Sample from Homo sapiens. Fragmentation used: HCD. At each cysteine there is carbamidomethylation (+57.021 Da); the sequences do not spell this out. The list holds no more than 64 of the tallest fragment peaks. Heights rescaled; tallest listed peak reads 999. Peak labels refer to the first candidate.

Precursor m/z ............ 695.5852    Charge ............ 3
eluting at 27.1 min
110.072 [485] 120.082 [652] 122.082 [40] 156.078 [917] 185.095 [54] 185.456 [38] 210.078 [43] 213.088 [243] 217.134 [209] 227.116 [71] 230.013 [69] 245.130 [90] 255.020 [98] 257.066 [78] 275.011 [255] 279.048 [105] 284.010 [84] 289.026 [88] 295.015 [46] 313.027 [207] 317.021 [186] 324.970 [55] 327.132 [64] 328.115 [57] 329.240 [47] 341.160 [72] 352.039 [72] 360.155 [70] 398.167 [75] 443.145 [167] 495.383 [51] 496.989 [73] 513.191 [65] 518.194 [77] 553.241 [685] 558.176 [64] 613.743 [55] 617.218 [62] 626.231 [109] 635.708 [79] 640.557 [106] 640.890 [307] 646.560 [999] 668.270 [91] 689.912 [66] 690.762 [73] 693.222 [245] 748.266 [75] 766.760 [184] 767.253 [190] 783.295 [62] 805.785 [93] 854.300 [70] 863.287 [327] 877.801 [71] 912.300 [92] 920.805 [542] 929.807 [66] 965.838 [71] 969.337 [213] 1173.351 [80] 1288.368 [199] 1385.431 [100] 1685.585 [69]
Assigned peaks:
110.072: immonium H
120.082: immonium F
156.078: y1
185.095: int. PD-CO
213.088: int. PD
217.134: a2
227.116: y2
245.130: b2
327.132: int. PDN
328.115: int. PDD
341.160: y3
360.155: b3
398.167: int. PDNA
443.145: int. PDDD
518.194: y9++
553.241: y5
617.218: y11-H2O++
626.231: y11++
646.560: y17+++
668.270: y6
689.912: p-NH3+++
690.762: y12++
748.266: y13++
766.760: b13++
783.295: y7
805.785: y14++
854.300: y15-H2O++
863.287: y15++
912.300: y16-NH3++
920.805: y16++
929.807: b16++
969.337: y17++
Sequence: FPDDDDESEDHDDPDNAH (prob. 99%)
Modifications: none
Elemental formula: C83H109N23O41
Error: +8.9 ppm
Share of listed intensity explained: 68%
Bond coverage: 14 of 17
Residues whose order the peaks leave open: S8-E9, D10-H11, P14-D15